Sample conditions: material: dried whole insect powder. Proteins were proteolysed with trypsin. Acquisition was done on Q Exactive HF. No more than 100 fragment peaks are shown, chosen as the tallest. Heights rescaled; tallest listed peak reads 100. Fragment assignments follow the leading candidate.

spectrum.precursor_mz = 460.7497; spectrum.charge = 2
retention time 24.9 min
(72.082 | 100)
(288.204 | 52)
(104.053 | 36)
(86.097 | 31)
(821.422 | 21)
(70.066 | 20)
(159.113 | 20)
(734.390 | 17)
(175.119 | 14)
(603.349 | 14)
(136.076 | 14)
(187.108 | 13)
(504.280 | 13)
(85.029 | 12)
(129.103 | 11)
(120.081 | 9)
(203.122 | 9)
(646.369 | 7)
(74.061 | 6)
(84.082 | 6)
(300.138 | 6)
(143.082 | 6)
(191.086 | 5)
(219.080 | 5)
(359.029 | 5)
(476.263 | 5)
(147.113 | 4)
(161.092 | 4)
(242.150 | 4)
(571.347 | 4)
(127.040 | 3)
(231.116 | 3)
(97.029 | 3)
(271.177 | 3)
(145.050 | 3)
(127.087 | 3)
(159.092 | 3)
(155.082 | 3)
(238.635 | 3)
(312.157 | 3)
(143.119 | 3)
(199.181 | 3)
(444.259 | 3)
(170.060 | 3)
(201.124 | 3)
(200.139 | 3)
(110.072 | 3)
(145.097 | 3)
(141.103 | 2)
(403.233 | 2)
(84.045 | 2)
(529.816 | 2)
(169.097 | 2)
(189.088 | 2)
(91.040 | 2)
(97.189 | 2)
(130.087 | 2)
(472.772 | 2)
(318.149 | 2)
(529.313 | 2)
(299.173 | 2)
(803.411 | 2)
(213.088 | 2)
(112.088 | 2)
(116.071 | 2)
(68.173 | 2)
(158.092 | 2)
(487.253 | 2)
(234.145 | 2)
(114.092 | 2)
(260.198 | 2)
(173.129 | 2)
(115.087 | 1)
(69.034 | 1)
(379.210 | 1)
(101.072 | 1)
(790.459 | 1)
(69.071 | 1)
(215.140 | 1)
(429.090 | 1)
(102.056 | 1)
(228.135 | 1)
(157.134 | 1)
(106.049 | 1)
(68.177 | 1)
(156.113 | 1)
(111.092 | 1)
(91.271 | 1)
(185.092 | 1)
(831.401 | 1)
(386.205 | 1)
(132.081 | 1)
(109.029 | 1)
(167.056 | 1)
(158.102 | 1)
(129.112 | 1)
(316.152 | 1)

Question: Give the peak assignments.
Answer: y1+ (175.119) | y2+ (288.204) | y3+ (403.233) | y4+ (504.280) | y5+ (603.349) | y6+ (734.390) | y7+ (821.422) | b2+ (187.108) | b3+ (318.149) | y1-NH3+ (158.092) | y2-NH3+ (271.177) | y3-NH3+ (386.205) | y4-NH3+ (487.253) | y7-H2O+ (803.411) | b2-H2O+ (169.097) | b3-H2O+ (300.138) | a2+ (159.113) | internal-VT-CO (173.129) | internal-SM-CO (191.086) | internal-VT (201.124) | internal-MV-CO (203.122) | internal-SM (219.080) | internal-MV (231.116) | internal-VTD (316.152) | immonium V (72.082) | immonium T (74.061) | immonium L/I (86.097) | immonium M (104.053) | immonium R-NH3 (112.088)

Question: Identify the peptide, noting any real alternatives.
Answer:
* VSMVTDLR: 99%

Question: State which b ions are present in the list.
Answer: b2 and b3.

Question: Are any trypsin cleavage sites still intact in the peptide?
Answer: None were missed.

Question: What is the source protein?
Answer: Vitellogenin B (A0A4Y5R7W2, Locusta migratoria), residues 400 to 407.

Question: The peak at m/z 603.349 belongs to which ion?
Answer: Ion: y5+. m/z: 603.349. Corresponds to the last 5 residues (VTDLR), charge 1+.